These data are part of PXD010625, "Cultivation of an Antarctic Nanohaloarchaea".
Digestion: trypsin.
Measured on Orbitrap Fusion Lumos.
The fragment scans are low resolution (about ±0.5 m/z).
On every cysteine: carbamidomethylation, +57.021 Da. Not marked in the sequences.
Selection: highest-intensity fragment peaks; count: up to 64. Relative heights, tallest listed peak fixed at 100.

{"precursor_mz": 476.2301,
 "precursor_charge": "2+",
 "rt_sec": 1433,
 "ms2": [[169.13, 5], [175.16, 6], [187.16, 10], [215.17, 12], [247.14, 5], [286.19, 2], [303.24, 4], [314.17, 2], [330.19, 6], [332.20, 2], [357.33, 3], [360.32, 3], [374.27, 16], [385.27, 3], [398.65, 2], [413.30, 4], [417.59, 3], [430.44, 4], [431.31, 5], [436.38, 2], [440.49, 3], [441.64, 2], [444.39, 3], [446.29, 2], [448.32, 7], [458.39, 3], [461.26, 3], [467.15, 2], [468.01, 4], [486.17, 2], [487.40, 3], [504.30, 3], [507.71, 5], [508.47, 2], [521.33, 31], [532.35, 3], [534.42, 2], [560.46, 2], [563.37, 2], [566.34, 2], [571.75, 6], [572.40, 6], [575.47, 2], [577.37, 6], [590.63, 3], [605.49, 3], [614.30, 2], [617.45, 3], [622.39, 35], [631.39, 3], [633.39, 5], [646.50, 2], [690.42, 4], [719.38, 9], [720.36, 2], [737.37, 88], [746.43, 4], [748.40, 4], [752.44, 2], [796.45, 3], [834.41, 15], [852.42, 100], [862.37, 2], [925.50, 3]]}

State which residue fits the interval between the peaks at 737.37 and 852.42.
Taking the difference yields 115.05, in agreement with aspartate (D), residue mass 115.03.

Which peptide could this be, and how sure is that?
- VDDTFAQR [0.99]

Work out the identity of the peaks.
852.42 -> y7 | 737.37 -> y6 | 622.39 -> y5 | 521.33 -> y4 | 374.27 -> y3 | 834.41 -> y7-H2O | 215.17 -> b2 | 187.16 -> a2 | 719.38 -> y6-H2O | 175.16 -> y1 | 330.19 -> b3 | 431.31 -> b4 | 303.24 -> y2 | 413.30 -> b4-H2O | 631.39 -> b6-H2O | 504.30 -> y4-NH3 | 286.19 -> y2-NH3

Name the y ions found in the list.
y1, y2, y3, y4, y5, y6 and y7.

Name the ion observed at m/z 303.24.
m/z 303.24: y2, the last 2 residues (QR), charge 1+.

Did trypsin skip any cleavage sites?
It has none.

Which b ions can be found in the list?
b2, b3 and b4.